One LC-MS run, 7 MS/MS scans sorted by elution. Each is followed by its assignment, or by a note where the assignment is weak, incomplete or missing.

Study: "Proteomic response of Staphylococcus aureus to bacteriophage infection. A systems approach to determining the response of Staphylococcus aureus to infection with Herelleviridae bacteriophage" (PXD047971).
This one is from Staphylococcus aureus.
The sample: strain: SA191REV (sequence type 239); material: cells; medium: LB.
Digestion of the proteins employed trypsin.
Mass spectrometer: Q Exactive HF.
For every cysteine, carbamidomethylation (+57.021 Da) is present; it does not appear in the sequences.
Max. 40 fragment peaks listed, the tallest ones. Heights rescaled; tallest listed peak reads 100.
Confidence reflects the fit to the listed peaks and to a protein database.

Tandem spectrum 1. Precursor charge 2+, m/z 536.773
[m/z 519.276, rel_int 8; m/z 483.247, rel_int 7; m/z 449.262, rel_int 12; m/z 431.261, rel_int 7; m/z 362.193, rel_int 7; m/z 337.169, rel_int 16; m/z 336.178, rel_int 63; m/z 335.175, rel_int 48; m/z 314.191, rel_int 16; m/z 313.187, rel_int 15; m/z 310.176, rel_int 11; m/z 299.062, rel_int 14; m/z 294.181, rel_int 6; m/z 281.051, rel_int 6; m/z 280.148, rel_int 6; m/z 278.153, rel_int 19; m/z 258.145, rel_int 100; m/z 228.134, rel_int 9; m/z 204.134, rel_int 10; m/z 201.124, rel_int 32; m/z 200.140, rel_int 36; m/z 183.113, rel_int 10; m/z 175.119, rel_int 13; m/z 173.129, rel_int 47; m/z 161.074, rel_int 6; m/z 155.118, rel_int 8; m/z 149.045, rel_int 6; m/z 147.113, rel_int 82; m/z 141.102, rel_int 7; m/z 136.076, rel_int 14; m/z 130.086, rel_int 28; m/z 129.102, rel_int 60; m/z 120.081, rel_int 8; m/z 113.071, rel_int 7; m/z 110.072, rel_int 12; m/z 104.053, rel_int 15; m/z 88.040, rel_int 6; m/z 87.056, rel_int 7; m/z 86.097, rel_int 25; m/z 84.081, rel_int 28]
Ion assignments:
147.113 y1
204.134 y2
431.261 y5
228.134 b2
129.102 y1-H2O
130.086 y1-NH3
87.056 a1
200.140 a2
84.081 imm. K-NH3
86.097 imm. L/I
Plausible peptides:
1. NINANN[Deamidated]GAVGK [low]
2. NIN[Deamidated]ANNGAVGK [very low]
3. NINAN[Deamidated]NGAVGK [very low]
The doubt is over which residue is modified.

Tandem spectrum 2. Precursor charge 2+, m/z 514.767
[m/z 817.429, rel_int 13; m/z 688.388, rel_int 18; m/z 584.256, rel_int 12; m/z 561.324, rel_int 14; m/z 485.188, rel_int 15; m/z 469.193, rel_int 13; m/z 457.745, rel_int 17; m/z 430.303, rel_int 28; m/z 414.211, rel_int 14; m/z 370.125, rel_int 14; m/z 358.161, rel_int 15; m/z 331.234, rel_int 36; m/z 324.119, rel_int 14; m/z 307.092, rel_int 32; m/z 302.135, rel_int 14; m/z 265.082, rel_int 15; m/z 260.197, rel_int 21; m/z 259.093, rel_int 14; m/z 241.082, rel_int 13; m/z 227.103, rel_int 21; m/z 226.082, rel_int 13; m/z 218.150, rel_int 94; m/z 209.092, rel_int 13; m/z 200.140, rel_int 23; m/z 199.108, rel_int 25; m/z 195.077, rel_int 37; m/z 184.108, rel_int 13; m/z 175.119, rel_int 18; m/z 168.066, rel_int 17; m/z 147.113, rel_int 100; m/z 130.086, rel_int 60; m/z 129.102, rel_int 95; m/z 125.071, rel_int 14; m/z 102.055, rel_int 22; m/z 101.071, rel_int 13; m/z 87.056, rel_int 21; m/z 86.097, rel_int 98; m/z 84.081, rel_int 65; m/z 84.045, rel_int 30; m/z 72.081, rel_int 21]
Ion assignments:
147.113 y1
218.150 y2
331.234 y3
430.303 y4
688.388 y6
817.429 y7
457.745 y8++
129.102 y1-H2O
130.086 y1-NH3
200.140 y2-H2O
195.077 b2-NH3
324.119 b3-NH3
87.056 a1
184.108 a2
199.108 internal PE-CO
209.092 internal PE-H2O
227.103 internal PE
241.082 internal EE-H2O
259.093 internal EE
358.161 internal EEV
485.188 internal PEEE
584.256 internal PEEEV
72.081 imm. V
84.045 imm. E-H2O
84.081 imm. K-NH3
86.097 imm. L/I
102.055 imm. E
Plausible peptides:
1. NPEEEVIAK [very high]
Mods: none
Formula: C44H73N11O17
Calculated mass: 1027.5186 Da
Explained intensity: 81%

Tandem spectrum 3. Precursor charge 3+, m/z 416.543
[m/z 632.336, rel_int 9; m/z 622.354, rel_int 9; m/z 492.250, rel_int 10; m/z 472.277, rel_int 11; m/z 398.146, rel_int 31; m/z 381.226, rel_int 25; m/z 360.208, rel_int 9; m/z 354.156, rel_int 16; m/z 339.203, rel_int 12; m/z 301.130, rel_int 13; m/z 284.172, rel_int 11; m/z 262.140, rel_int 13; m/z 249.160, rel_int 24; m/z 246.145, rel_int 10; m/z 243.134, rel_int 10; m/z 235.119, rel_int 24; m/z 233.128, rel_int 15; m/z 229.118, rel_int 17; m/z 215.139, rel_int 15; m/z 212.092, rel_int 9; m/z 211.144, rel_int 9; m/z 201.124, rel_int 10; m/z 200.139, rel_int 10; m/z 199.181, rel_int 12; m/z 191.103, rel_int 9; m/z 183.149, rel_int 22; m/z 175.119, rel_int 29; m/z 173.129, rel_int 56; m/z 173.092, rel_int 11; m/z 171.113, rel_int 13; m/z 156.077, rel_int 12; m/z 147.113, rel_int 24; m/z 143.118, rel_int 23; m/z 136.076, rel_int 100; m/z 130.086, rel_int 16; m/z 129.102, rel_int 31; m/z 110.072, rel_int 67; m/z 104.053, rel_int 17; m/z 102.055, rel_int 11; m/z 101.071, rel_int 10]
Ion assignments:
147.113 y1
284.172 y2
381.226 y3
129.102 y1-H2O
130.086 y1-NH3
492.250 y4-H2O
249.160 a2
102.055 imm. E
110.072 imm. H
136.076 imm. Y
Plausible peptides:
1. YIEAPYEPHK at M+1 [low]

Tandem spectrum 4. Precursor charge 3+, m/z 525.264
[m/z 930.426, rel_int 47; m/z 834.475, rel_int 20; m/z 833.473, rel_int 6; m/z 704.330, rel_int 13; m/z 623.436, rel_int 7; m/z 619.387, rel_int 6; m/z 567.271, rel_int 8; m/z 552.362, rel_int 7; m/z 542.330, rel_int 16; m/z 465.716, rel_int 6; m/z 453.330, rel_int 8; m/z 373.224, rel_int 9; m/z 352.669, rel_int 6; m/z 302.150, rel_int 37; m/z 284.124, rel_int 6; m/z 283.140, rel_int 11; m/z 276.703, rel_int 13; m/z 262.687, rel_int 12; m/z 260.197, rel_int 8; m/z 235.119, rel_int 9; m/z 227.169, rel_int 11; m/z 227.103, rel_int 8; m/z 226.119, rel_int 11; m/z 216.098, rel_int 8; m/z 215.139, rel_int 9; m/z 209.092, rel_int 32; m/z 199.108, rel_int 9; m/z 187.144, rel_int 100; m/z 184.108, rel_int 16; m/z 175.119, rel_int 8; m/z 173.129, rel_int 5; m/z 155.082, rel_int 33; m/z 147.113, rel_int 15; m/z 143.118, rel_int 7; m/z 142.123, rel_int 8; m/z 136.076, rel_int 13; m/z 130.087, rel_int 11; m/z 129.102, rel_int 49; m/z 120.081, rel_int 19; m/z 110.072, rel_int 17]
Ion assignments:
175.119 y1
567.271 y4
704.330 y5
352.669 y5++
930.426 y7
465.716 y7++
226.119 b2-NH3
302.150 internal PGF
110.072 imm. H
120.081 imm. F
Plausible peptides:
1. NKPGFVPEHNMFR at M+1 [high]
Mods: none
Formula: C71H105N21O18S
Calculated mass: 1571.7667 Da
Explained intensity: 27%

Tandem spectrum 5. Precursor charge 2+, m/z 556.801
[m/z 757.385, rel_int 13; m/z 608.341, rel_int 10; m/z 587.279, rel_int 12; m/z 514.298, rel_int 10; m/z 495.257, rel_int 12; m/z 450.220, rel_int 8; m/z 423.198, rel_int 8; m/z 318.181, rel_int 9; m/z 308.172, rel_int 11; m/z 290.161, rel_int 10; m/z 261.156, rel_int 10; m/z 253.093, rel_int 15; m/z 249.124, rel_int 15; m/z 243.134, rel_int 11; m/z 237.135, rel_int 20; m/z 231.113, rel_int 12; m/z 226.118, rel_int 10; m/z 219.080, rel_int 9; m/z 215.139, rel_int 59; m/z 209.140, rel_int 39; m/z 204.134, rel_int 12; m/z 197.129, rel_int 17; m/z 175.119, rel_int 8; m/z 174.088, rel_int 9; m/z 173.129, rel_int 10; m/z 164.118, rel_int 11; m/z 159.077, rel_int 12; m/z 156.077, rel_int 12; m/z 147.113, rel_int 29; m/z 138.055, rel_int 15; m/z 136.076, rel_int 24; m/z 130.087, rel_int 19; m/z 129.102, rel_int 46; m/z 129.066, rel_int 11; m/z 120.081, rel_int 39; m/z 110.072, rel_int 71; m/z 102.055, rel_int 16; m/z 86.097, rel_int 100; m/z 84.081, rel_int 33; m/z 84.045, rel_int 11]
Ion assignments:
147.113 y1
450.220 y4
587.279 y5
757.385 y7
243.134 b2
129.102 y1-H2O
130.087 y1-NH3
102.055 a1
215.139 a2
253.093 internal HD
308.172 internal GLH
423.198 internal GLHD
84.045 imm. E-H2O
84.081 imm. K-NH3
86.097 imm. L/I
110.072 imm. H
Plausible peptides:
1. EIIGLHDTSK [high]
Mods: none
Formula: C48H81N13O17
Calculated mass: 1111.5873 Da
Explained intensity: 57%

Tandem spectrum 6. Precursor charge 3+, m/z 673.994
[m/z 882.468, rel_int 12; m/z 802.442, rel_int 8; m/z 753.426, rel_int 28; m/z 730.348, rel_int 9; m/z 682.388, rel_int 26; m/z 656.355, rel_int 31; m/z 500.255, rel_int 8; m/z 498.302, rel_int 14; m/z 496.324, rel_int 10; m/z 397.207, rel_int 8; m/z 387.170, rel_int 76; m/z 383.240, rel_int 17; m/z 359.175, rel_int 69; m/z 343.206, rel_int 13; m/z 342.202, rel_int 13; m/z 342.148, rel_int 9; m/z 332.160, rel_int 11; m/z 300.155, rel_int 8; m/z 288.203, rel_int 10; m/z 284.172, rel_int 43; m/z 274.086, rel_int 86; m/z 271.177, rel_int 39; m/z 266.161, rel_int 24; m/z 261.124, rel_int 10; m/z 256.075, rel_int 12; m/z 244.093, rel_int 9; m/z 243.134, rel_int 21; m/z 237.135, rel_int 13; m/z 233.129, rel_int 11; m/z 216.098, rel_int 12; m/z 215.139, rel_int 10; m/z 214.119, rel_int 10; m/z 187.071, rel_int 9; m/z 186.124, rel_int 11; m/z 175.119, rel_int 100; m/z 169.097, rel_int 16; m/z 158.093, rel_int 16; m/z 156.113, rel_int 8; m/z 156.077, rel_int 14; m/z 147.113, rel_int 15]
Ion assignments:
147.113 y1
284.172 y2
383.240 y3
496.324 y4
682.388 y6
753.426 y7
882.468 y8
261.124 b2
332.160 b3
266.161 y2-H2O
730.348 b7-H2O
233.129 a2
300.155 internal ALN[Deamidated]
342.202 internal EIV
397.207 internal PALN[Deamidated]
Plausible peptides:
1. YPALN[Deamidated]TSFNEEAGEIVHK [low]
2. YPALNTSFN[Deamidated]EEAGEIVHK [very low]
The doubt is over which residue is modified.

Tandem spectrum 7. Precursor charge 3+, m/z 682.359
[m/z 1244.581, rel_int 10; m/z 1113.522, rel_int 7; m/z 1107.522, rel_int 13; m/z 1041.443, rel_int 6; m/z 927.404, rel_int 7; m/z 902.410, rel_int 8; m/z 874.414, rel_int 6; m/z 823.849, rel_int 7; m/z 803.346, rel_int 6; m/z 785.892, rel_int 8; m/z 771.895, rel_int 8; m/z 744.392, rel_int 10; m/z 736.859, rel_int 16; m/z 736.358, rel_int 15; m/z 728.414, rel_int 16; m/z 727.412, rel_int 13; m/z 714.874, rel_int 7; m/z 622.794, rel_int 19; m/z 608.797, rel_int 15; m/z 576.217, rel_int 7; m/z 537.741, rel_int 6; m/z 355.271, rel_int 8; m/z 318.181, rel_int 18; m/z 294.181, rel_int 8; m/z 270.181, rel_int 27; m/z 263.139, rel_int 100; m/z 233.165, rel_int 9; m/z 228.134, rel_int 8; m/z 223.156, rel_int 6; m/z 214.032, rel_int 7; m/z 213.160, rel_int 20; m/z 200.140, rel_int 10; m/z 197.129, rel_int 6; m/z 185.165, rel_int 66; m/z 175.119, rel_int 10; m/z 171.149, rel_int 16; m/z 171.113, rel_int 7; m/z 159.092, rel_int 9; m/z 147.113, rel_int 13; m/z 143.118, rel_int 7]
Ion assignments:
263.139 y2
1107.522 y10
213.160 b2
270.181 b3
185.165 a2
228.134 internal IGG
318.181 internal GLF
Plausible peptides:
1. IVGLFITHGHEDHIGGVPF [low]